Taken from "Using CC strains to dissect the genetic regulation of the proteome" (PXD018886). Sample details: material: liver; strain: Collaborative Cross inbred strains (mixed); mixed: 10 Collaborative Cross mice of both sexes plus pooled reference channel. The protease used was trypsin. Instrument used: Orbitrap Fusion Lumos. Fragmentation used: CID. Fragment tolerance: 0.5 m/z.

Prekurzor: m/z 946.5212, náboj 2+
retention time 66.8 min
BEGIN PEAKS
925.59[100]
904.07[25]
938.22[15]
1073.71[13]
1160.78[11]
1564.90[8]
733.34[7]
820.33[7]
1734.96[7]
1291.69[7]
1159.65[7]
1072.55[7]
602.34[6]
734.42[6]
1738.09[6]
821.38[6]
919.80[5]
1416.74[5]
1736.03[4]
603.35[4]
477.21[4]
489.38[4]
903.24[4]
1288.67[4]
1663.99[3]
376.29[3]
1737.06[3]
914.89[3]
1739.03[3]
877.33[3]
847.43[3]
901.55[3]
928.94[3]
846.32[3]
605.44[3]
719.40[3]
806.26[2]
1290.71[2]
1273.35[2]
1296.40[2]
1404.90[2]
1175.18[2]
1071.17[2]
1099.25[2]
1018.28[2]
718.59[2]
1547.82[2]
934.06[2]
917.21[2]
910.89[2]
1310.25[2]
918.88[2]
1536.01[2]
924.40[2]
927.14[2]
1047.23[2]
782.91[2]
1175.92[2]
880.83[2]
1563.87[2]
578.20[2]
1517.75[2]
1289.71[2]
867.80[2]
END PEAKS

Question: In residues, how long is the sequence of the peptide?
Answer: 12 residues long.

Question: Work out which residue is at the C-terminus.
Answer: Residue: lysine (K).

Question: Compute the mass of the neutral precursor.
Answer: 1891.028 Da, found by subtracting 1.00728 from the m/z and multiplying the difference by 2.

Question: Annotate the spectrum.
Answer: 376.29 [y1]; 477.21 [y2]; 605.44 [y3]; 1072.55 [y7]; 1159.65 [y8]; 1290.71 [y9]; 602.34 [b3]; 733.34 [b4]; 820.33 [b5]; 938.22 [precursor-NH3++]

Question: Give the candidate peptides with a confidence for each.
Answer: [TMT6plex]-VC[Carbamidomethyl]LMSPEQLQTK[TMT6plex]
Assignment confidence: 0.99
Other candidates: nothing close

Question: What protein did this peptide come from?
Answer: FAD-dependent oxidoreductase domain-containing protein 1 (Foxred1, Q3TQB2), residues 186 to 197.

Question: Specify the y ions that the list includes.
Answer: y1, y2, y3, y7, y8 and y9.

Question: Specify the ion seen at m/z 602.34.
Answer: The annotation at m/z 602.34 is b3, which stands for the first 3 residues (VCL), charge 1+.

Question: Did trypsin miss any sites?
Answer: No missed sites.